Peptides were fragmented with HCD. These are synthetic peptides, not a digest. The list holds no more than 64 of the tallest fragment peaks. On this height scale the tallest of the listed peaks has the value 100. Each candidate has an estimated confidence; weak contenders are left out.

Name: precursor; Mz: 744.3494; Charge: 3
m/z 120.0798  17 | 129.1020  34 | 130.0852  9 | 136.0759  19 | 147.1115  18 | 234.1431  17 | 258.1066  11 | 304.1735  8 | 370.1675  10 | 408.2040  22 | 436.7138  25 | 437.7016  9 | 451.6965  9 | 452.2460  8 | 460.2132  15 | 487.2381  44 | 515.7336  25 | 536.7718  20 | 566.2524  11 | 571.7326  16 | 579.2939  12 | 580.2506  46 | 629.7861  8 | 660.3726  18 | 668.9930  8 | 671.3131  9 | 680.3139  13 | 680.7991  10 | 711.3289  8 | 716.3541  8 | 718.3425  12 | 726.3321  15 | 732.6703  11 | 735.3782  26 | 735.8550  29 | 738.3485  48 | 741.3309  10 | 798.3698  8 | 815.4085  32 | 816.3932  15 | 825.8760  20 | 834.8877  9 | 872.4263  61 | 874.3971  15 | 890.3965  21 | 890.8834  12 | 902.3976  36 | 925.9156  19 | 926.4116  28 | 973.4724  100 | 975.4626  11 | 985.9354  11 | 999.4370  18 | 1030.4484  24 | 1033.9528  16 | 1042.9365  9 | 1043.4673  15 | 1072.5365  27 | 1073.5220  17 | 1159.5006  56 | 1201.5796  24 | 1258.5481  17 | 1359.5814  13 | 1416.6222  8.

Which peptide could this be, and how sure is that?
FRQFC(cam)YQEVTGPHEAFSK (confident, 99%)

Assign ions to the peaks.
147.1115 = y1, 234.1431 = y2, 452.2460 = y4, 718.3425 = y6, 815.4085 = y7, 408.2040 = y7^2, 872.4263 = y8, 436.7138 = y8^2, 973.4724 = y9, 487.2381 = y9^2, 1072.5365 = y10, 536.7718 = y10^2, 1201.5796 = y11, 304.1735 = b2, 579.2939 = b4, 370.1675 = b5^2, 902.3976 = b6, 451.6965 = b6^2, 1030.4484 = b7, 515.7336 = b7^2, 1159.5006 = b8, 580.2506 = b8^2, 1258.5481 = b9, 629.7861 = b9^2, 1359.5814 = b10, 680.3139 = b10^2, 1416.6222 = b11, 825.8760 = b13^2, 890.3965 = b14^2, 925.9156 = b15^2, 999.4370 = b16^2, 129.1020 = y1-H2O, 130.0852 = y1-NH3, 798.3698 = y7-NH3, 571.7326 = b8-NH3^2, 671.3131 = b10-H2O^2, 1033.9528 = b17-H2O^2, 874.3971 = a6, 738.3485 = precursor-H2O^3, 258.1066 = QE internal, 120.0798 = Imm-F, 136.0759 = Imm-Y, 926.4116 = b15^2 M+1

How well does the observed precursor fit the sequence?
That is an error of -0.1 ppm, since the calculated m/z is 744.3495.

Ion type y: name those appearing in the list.
y1, y2, y4, y6, y7, y8, y9, y10 and y11.

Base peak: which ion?
Peak at m/z 973.4724, assigned y9: the last 9 residues (TGPHEAFSK), charge 1+.